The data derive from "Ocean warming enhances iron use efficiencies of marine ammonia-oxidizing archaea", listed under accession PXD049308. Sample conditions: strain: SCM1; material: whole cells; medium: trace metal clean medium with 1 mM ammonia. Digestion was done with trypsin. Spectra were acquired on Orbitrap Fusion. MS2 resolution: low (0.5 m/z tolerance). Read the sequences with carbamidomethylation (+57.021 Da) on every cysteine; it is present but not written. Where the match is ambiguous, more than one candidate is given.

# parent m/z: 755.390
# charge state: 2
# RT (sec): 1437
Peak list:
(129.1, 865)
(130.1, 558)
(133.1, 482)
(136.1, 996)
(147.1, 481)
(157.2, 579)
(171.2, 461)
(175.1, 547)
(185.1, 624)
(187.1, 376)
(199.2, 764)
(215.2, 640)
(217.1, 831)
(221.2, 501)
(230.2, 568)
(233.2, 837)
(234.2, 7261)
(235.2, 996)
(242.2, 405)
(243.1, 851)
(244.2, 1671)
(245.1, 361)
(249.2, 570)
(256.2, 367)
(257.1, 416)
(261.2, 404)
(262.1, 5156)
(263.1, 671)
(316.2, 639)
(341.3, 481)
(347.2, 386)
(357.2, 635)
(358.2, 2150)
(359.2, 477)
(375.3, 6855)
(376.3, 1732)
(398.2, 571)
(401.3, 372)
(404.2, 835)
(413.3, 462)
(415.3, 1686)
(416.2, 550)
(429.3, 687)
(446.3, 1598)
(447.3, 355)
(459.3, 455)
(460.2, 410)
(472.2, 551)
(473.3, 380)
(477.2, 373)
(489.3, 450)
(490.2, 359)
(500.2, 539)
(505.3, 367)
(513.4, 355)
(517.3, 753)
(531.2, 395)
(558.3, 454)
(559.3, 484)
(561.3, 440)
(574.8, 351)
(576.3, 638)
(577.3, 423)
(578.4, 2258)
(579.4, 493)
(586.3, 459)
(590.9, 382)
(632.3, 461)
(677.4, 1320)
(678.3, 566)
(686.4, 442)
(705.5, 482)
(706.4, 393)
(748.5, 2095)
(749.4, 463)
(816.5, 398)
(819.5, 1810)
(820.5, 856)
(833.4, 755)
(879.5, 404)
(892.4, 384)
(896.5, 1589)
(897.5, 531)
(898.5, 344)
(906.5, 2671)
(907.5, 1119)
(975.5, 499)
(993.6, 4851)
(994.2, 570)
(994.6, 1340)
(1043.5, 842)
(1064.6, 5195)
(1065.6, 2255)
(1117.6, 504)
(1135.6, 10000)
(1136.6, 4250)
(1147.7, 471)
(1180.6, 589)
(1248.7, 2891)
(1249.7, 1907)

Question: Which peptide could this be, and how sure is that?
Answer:
- NFIAASSAAVYGNPK (99%)

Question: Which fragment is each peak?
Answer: 129.1 -> y1-H2O, 136.1 -> imm(Y), 147.1 -> y1, 234.2 -> a2, 244.2 -> y2, 262.1 -> b2, 341.3 -> y3-NH3, 347.2 -> a3, 357.2 -> b3-H2O, 358.2 -> y3 or b3-NH3, 375.3 -> b3, 376.3 -> b3 M+1, 398.2 -> y4-NH3, 415.3 -> y4, 416.2 -> y4 M+1, 429.3 -> b4-NH3, 446.3 -> b4, 447.3 -> b4 M+1, 489.3 -> a5, 500.2 -> b5-NH3, 517.3 -> b5, 561.3 -> y5-NH3, 576.3 -> a6, 578.4 -> y5, 579.4 -> y5 M+1, 586.3 -> b6-H2O, 677.4 -> y6, 678.3 -> y6 M+1, 748.5 -> y7, 749.4 -> y7 M+1, 816.5 -> b9-NH3, 819.5 -> y8, 820.5 -> y8 M+1, 833.4 -> b9, 906.5 -> y9, 907.5 -> y9 M+1, 975.5 -> y10-H2O, 993.6 -> y10, 1064.6 -> y11, 1065.6 -> y11 M+1, 1117.6 -> y12-H2O, 1135.6 -> y12, 1136.6 -> y12 M+1, 1248.7 -> y13, 1249.7 -> y13 M+1

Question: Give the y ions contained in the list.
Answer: y1, y2, y4, y5, y6, y7, y8, y9, y10, y11, y12 and y13.

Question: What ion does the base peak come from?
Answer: The ion observed at m/z 1135.6 is y12. It represents the last 12 residues (AASSAAVYGNPK), charge 1+.

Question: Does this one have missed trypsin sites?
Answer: Zero missed sites.